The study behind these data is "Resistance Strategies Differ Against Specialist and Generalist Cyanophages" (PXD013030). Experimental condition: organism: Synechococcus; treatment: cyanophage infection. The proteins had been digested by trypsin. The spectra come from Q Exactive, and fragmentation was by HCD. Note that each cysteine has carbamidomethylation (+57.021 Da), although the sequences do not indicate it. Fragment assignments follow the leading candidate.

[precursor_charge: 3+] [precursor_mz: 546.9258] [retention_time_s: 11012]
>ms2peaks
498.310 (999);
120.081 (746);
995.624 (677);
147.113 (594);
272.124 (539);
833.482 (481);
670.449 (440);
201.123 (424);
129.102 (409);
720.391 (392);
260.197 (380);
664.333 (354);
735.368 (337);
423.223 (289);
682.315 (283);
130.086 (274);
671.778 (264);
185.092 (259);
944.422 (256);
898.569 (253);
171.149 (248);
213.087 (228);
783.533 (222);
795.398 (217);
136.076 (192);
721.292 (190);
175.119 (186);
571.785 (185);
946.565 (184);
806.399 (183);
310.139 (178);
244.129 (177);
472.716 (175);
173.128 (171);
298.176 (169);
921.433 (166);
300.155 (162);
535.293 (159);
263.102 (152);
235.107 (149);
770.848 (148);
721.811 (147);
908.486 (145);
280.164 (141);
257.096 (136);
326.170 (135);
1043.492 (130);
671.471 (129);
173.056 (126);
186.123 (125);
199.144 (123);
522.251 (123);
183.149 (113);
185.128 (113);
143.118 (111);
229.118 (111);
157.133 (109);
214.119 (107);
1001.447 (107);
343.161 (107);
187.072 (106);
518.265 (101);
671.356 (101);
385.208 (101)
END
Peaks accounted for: 120.081 immonium F, 147.113 y1, 272.124 b3, 129.102 y1-18, 260.197 y2, 664.333 y5, 735.368 y6, 130.086 y1-17, 244.129 a3, 921.433 y8, 300.155 IAD internal, 535.293 y4, 173.056 b2, 518.265 y4-17, 385.208 b4
Peptide: DGVIADFDAAEQM(+15.99)LK (prob. 99%)
Monoisotopic mass: 1637.7607 Da; Share of listed intensity explained: 30%; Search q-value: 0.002; Precursor neutral mass: 1637.756 Da